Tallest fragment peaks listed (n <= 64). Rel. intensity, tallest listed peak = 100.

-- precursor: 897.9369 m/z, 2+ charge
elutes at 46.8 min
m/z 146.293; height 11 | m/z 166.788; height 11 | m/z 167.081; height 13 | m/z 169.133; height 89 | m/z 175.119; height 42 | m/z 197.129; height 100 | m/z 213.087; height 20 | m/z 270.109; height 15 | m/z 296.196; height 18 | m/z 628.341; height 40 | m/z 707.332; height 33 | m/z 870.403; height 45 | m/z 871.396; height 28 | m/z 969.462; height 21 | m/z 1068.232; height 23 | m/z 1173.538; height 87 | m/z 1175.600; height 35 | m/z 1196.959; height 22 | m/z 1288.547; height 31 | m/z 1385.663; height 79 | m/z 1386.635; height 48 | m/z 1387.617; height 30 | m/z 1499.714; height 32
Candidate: PVVNPDGFVYSQTTDR
Probability: 0.90
Other possibilities: none
Theoretical neutral mass: 1793.8584 Da
Cleavages seen: 6 of 15
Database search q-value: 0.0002
Neutral mass: 1793.859 Da
Termini: one end was not made by the enzyme
Explained peaks: b2 = 197.13; a2 = 169.13; y7 = 870.40; y1 = 175.12; y6 = 707.33; y8 = 969.46; int PD = 213.09; b3 = 296.20; int PDG = 270.11

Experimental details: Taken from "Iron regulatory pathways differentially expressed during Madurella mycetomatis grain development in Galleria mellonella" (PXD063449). The sample was prepared from Madurella mycetomatis. Conditions of this sample: strain: MM55; material: mycelia; treatment: iron limitation; time: 7 days; medium: iron-deplete yeast nitrogen base with glucose and glutamine, pH 6.5; extract: SDS lysate, FASP tryptic digest. Digested with trypsin. For these measurements the instrument was Q Exactive and fragmentation was done by HCD.